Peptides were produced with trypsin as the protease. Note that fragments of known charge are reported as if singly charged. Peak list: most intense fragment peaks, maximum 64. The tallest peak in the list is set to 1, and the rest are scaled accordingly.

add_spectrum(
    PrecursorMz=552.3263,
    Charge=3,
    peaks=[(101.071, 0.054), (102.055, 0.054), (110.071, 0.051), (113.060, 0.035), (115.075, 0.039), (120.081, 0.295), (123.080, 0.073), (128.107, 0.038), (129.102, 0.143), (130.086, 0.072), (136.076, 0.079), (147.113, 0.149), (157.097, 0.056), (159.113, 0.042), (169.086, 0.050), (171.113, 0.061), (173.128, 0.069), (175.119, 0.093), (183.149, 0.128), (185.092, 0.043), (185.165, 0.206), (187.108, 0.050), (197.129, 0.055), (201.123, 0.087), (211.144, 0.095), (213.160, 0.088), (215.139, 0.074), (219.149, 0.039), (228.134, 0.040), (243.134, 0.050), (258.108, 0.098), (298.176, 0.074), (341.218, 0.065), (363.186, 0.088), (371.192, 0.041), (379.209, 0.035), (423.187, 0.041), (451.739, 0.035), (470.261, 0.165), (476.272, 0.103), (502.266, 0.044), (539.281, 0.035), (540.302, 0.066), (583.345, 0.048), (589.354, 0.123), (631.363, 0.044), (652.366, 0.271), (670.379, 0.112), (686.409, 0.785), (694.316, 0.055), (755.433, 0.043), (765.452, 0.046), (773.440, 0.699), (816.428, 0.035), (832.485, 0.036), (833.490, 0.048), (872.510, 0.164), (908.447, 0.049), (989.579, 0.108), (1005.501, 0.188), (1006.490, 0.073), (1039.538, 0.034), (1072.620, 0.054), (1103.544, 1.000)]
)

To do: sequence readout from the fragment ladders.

Neutral mass 1653.957 Da (precursor m/z 552.3263, 3+).

The y series goes from the C-terminus, and its starting value is water plus a proton (19.018):
y1 147.113: +128.095 = K
y3 363.186: +216.073 = possibly D + T, or E + S
y4 476.272: +113.086 = L/I
y5 589.354: +113.082 = L/I
y6 686.409: +97.055 = P
y7 773.440: +87.031 = S
y8 872.510: +99.070 = V
y10 1072.620: +200.110 = possibly L/I + S, or T + V
Remainder from the last y ion to MH+: 582.34 = a stretch that the mass alone does not identify

b ladder, starting at 1.007 for a proton, read from the N-terminus:
b2 213.160: +212.153 = possibly L/I + V
b3 341.218: +128.058 = Q
b4 470.261: +129.043 = E
b5 583.345: +113.084 = L/I
b6 670.379: +87.034 = S

Joining the ladders at b 670.379 and y 872.510: 113.08 = L/I

These singly charged ions give only part of the sequence: [gap 212.153]QELSLVSPLL[gap 216.073]K. Any L could be I.

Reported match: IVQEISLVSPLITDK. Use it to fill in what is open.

212.153: IV, 212.152 by calculation
216.073: TD, 216.075 by calculation
Its calculated mass is 1653.955 Da, and the precursor gives 1653.957.

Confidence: 99%
Interpreted peaks: 101.071 (Q immonium), 102.055 (E immonium), 129.102 (y1-H2O), 130.086 (y1-NH3), 147.113 (y1), 157.097 (SP-CO internal), 159.113 (VS-CO internal), 173.128 (IS-CO internal), 183.149 (PL-CO internal), 185.092 (SP internal), 185.165 (a2), 187.108 (VS internal), 197.129 (IT-H2O internal), 201.123 (IS internal), 211.144 (PL internal), 213.160 (b2), 215.139 (IT internal), 228.134 (VQ internal), 243.134 (EI internal), 258.108 (QE internal), 298.176 (SPL internal), 341.218 (b3), 363.186 (y3), 371.192 (QEI internal), 470.261 (b4), 476.272 (y4), 540.302 (PLITD internal), 583.345 (b5), 589.354 (y5), 652.366 (b6-H2O), 670.379 (b6), 686.409 (y6), 755.433 (y7-H2O), 765.452 (b7-H2O), 773.440 (y7), 872.510 (y8), 1072.620 (y10)